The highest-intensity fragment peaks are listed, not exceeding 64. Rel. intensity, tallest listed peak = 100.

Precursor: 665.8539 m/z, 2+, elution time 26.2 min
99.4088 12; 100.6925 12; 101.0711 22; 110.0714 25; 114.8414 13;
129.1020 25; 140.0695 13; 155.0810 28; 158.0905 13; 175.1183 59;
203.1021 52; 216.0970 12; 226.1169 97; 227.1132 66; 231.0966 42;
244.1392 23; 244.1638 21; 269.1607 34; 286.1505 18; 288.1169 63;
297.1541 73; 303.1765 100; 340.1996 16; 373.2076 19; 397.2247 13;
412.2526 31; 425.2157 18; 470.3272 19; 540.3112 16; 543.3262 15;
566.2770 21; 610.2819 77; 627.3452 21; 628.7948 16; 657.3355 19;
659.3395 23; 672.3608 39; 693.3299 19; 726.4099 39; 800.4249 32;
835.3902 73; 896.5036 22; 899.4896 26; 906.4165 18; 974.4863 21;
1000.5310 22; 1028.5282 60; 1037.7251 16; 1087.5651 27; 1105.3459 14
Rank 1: SRLSVEQVEQR (almost certain, 99%)
Modified residues: none | Molecular formula: C54H95N19O20 | Precursor mass error: -5.1 ppm | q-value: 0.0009 | From protein: Uncharacterized protein (NITMOv2_0686, A0A0K2G937) | Residues: 21-31 | Species: Nitrospira moscoviensis | Measured neutral mass: 1329.693 Da
Marked peaks:
y(1) +R 175.1183
y(2) +Q 303.1765
y(5) +QVE 659.3395
y(8) +SVE 974.4863
y(9) +L 1087.5651
b(2) +SR 244.1392
b(5) +LSV 543.3262
b(6) +E 672.3608
b(7) +Q 800.4249
b(8) +V 899.4896
b(9) +E 1028.5282
y(1)-NH3 158.0905
y(2)-NH3 286.1505
b(2)-NH3 227.1132
b(3)-NH3 340.1996
a(9) 1000.5310
p-NH3++ 657.3355
Q immonium 101.0711

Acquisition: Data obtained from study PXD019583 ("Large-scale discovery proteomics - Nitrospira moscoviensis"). Sample species: Nitrospira moscoviensis. Peptides were produced with trypsin as the protease. Instrument = Q Exactive.